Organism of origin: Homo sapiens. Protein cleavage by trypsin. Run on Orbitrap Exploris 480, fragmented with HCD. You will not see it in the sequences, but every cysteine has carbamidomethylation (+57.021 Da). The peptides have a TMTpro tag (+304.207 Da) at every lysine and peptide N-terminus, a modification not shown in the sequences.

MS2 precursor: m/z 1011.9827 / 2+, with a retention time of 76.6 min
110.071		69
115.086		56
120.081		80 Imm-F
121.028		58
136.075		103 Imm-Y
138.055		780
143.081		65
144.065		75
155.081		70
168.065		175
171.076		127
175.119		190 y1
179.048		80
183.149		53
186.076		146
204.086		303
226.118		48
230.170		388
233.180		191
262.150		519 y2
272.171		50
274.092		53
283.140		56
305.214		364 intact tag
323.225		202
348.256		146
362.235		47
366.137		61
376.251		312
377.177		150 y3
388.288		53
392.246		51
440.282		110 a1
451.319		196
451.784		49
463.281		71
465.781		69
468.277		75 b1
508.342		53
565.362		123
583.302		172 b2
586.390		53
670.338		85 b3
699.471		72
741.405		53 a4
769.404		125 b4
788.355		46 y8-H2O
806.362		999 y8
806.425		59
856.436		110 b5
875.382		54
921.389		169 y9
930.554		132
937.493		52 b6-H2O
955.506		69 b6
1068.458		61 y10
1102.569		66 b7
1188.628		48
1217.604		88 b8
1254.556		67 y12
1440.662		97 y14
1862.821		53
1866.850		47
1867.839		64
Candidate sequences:
1. YDSVSVFN[Deamidated]GAVSDDSR (0.99)
Elemental formula: C80[13C]7H132N20[15N]2O33; Bonds covered: 11 of 15; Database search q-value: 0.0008; Protein match: Procollagen C-endopeptidase enhancer 1 (PCOLCE, Q15113); Position in protein: 215-230; Precursor neutral mass: 2021.951 Da; Stretches of unproven order: G9-D13